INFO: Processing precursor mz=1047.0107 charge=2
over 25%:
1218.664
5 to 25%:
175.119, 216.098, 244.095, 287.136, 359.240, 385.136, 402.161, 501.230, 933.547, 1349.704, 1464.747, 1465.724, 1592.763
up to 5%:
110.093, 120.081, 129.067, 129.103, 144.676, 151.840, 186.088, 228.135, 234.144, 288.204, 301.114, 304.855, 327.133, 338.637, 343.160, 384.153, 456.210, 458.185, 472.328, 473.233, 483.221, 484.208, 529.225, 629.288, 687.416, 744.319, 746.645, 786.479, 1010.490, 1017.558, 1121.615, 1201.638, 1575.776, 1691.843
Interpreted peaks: y1 +R (175.119); y2 +L (288.204); y3 +A (359.240); y4 +L (472.328); y6 +NT (687.416); y7 +V (786.479); y8 +F (933.547); y10 +GM (1121.615); y11 +P (1218.664); y12 +M (1349.704); y13 +D (1464.747); y14 +Q (1592.763); y15 +V (1691.843); b2 +TN (216.098); b3 +A (287.136); b4 +D (402.161); b5 +V (501.230); b6 +Q (629.288); b7 +D (744.319); y11-NH3 (1201.638); y14-NH3 (1575.776); b4-H2O (384.153); b4-NH3 (385.136); b5-H2O (483.221); b5-NH3 (484.208); a5 (473.233); internal NA (186.088); internal VQ (228.135); internal QD (244.095); internal NAD (301.114); internal DVQ (343.160); internal DVQD (458.185); immonium F (120.081)
Match: TNADVQDMPGMFVNTLALR
P(correct): 99%
Other candidates: nothing close
Mods: none
Elemental formula: C89H145N25O29S2
Calculated mass: 2092.0081 Da
Mass error: -0.6 ppm
Share of listed intensity explained: 89%
Cleavages seen: 15 of 18
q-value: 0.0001
Protein: Surfactin synthase subunit 2 (srfAB, Q04747)
Location: 2360-2378
Protein's organism: Bacillus subtilis
Neutral mass: 2092.007 Da
Stretches of unproven order: T1-N2, G10-M11, N14-T15

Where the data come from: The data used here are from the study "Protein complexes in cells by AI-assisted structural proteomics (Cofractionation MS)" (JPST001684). Organism: Bacillus subtilis subsp. subtilis str. 168. Recorded for this sample: strain: 168. The protease here was trypsin. Mass spectrometer: Q Exactive.